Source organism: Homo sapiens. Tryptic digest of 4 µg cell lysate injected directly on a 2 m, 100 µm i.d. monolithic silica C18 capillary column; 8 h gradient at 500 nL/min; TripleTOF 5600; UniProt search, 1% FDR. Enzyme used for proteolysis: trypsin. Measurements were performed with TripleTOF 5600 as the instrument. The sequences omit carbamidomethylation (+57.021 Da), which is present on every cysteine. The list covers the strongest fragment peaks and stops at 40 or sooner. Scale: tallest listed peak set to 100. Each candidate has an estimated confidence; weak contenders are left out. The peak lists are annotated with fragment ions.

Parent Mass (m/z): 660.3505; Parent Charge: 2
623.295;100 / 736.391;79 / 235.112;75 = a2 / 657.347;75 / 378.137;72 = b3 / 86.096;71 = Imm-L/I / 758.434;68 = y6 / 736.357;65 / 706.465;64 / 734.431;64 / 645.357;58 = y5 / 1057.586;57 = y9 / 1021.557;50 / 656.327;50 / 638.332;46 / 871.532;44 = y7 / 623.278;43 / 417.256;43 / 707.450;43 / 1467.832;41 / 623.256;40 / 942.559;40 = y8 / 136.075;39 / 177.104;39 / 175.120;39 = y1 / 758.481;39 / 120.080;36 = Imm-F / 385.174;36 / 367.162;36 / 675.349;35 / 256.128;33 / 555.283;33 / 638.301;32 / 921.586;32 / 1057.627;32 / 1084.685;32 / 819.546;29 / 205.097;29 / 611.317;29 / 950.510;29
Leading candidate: DFDALILDLER (prob. 0.99)
Formula: C59H94N14O20; Monoisotopic mass: 1318.6769 Da; Precursor error: +7.2 ppm; Share of listed intensity explained: 30%; Bonds covered: 6 of 10; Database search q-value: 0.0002; Protein: Rho GTPase-activating protein SYDE1 (SYDE1, Q6ZW31); Protein positions: 715-725; Taxon: Homo sapiens; Precursor neutral mass: 1318.686 Da